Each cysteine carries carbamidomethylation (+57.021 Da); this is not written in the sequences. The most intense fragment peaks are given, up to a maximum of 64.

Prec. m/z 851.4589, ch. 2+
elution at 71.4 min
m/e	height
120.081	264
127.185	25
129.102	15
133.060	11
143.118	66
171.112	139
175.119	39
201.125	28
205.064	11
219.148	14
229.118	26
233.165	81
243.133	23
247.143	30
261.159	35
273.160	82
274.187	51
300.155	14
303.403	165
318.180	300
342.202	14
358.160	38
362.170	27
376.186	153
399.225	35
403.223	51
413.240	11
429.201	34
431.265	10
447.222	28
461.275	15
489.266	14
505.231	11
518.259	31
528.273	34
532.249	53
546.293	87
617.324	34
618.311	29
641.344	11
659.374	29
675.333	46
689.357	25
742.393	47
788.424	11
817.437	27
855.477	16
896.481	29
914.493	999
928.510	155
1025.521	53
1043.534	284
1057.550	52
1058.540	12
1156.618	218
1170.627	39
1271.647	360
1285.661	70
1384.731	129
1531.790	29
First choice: AVFIDLEPTVVDEVR, 99%
Chemical formula: C77H124N18O25; Intensity explained: 76%; Source protein: Tubulin alpha-1D chain (TUBA1D, A0A2B4S6M0); Protein positions: 108-122; Species: Stylophora pistillata; Measured neutral mass: 1700.903 Da
What each peak is: 120.081 [imm F] | 143.118 [a2] | 171.112 [b2] | 175.119 [y1] | 201.125 [internal TV] | 219.148 [internal VF-CO] | 229.118 [internal ID] | 233.165 [internal FI-CO] | 243.133 [internal LE] | 247.143 [internal VF] | 261.159 [internal FI] | 274.187 [y2] | 318.180 [b3] | 342.202 [internal IDL] | 358.160 [internal DLE] | 376.186 [internal FID] | 431.265 [b4] | 489.266 [internal FIDL] | 518.259 [y4] | 546.293 [b5] | 617.324 [y5] | 659.374 [b6] | 788.424 [b7] | 817.437 [y7] | 896.481 [y8-H2O] | 914.493 [y8] | 1025.521 [y9-H2O] | 1043.534 [y9] | 1156.618 [y10] | 1271.647 [y11] | 1384.731 [y12] | 1531.790 [y13]

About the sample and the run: The sample material stems from Stylophora pistillata. Experimental condition: material: whole body tissue; treatment: seawater pCO2 ~480 ppm (control); time: 62 days; medium: seawater at 28 C; method: Q Exactive HF, label-free. Protease for the digest: trypsin. Dissociation method: HCD.